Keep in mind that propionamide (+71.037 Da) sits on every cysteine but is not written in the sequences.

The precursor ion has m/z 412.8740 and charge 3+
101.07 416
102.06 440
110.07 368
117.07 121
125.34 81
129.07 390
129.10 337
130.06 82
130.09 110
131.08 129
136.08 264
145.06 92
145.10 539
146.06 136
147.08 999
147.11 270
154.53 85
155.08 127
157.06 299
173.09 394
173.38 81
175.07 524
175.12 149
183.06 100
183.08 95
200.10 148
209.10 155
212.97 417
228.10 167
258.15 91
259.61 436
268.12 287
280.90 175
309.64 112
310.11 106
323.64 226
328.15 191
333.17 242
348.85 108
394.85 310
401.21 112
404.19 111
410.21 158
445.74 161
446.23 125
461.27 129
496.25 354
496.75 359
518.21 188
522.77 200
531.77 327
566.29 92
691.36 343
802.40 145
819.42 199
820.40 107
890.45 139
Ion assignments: {"imm(Q)": 101.07, "imm(E)": 102.06, "y(1)-H2O": 129.10, "y(1)-NH3": 130.09, "a(2)": 147.08, "y(1)": 147.11, "b(2)-H2O": 157.06, "b(2)": 175.07, "b(3)-H2O": 228.10, "y(2)-H2O": 258.15, "y(3)": 333.17, "y(7)-H2O^2+": 401.21, "y(7)^2+": 410.21, "y(8)^2+": 445.74, "y(4)": 461.27, "y(9)^2+": 496.25, "y(9)^2+ isotope": 496.75, "y(10)-H2O^2+": 522.77, "y(10)^2+": 531.77, "y(11)-H2O^2+": 566.29, "y(6)": 691.36, "y(7)-NH3": 802.40, "y(7)": 819.42, "y(8)": 890.45}
Call: SSATAQTEKGEK, 99%
Mods: none
Elemental formula: C49H85N15O22
Calculated monoisotopic mass: 1235.5994 Da
Explained intensity: 51%
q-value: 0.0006
Protein: Glutaryl-CoA dehydrogenase, mitochondrial (GCDH, Q2KHZ9)
Measured neutral mass: 1235.600 Da
Cleavage: one end was not made by the enzyme

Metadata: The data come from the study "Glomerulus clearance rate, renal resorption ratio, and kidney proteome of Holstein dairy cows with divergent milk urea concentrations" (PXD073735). Organism: Bos taurus. Recorded for this sample: strain: German Holstein; material: kidney cortex and medulla; medium: total mixed ration, 15% crude protein. For digestion, trypsin was used. MS instrument: Q Exactive HF.